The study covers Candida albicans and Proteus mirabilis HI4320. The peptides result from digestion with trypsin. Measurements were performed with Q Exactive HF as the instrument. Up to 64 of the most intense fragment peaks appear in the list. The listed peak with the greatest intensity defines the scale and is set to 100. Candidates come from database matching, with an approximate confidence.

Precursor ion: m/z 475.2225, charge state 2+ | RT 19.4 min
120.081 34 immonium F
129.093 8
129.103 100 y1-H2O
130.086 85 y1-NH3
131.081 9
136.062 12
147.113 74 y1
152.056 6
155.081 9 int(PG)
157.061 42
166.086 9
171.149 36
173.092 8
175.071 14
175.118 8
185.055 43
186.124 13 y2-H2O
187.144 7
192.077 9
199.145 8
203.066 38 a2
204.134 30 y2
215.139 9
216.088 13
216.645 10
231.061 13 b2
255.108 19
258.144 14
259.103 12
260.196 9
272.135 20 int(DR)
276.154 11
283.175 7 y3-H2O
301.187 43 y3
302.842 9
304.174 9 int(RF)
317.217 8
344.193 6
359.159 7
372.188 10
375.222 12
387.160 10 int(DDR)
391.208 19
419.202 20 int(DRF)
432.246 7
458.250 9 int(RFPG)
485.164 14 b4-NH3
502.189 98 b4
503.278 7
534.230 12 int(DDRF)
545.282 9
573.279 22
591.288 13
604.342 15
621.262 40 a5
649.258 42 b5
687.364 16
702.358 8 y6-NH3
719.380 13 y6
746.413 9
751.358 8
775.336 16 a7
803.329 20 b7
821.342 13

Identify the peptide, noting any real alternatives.
- DDDRFPGK, probability 95%

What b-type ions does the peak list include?
b2, b4, b5 and b7.

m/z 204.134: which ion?
Ion y2 is the peak at m/z 204.134: the last 2 residues (GK), charge 1+.